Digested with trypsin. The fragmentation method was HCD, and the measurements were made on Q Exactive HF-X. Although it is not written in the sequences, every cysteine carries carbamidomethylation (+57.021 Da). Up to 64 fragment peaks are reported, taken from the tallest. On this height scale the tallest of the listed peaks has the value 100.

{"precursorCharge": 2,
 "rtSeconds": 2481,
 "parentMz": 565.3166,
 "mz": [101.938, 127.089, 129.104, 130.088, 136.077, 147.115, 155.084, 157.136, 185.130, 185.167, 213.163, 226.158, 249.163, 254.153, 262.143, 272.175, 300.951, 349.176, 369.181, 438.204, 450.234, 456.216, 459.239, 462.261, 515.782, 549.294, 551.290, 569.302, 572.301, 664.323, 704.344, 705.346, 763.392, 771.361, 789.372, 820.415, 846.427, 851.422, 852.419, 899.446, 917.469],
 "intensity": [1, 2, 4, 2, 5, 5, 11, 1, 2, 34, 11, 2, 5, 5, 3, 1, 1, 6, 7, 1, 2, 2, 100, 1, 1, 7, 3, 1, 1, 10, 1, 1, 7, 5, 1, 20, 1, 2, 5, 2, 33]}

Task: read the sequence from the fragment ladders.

Converting the precursor at m/z 565.3166 (2+) to neutral mass gives 1128.619 Da.

y ladder (C-terminus first), start = water + proton (19.018):
y1 147.115: +128.097 = K
y2 262.143: +115.028 = D
y3 349.176: +87.033 = S
y4 462.261: +113.085 = L/I
y5 549.294: +87.033 = S
y6 664.323: +115.029 = D
y7 763.392: +99.069 = V
y8 820.415: +57.023 = G
y9 917.469: +97.054 = P
Taking the last y ion from MH+ leaves 212.16 = possibly L/I + V

Sequence with mass gaps: [212.16 Da]PGVDSLSDK. L is written for L/I.

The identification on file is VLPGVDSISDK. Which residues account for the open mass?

The gap of 212.16 is VL, calculated 212.152.
Whole peptide: calculated 1128.603 Da, measured 1128.619.

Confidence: almost certain, 99%
Peak labels: y1 = 147.115 | y2 = 262.143 | y3 = 349.176 | y4 = 462.261 | y5 = 549.294 | y6 = 664.323 | y7 = 763.392 | y8 = 820.415 | y9 = 917.469 | y9^2 = 459.239 | y10^2 = 515.782 | b2 = 213.163 | y1-18 = 129.104 | y1-17 = 130.088 | y9-18^2 = 450.234 | a2 = 185.167 | internal PG-28 = 127.089 | internal PG = 155.084 | internal PGV = 254.153 | internal PGVD = 369.181 | internal PGVDS = 456.216 | internal PGVDSI = 569.302